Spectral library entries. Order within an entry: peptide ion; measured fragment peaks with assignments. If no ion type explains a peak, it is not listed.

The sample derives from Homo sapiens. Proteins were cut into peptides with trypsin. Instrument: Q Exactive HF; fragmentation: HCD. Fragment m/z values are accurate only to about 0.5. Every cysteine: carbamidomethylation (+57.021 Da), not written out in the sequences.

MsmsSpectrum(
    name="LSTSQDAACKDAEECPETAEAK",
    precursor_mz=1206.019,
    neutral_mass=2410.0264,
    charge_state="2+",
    peaks=[(147.20,32,"y1"),(173.17,30,"a2"),(183.19,17,"b2-18"),(201.18,30,"b2"),(218.20,69,"y2"),(284.13,55,"b3-18"),(329.18,53,"y3-18"),(347.25,27,"y3"),(418.24,71,"y4"),(500.22,16,"b5-17"),(501.30,20,"y5-18"),(519.33,61,"y5"),(520.28,24,"y5 iso1"),(675.26,16,"y12^2 or a7"),(703.41,17,"b7"),(745.37,100,"y7"),(746.39,43,"y7 iso1"),(905.33,41,"y8"),(1034.47,22,"y9"),(1035.39,16,"y9 iso1"),(1177.50,16,"b11"),(1234.61,24,"y11"),(1349.57,32,"y12"),(1377.61,15,"b13")]
)
Certainty: 0.99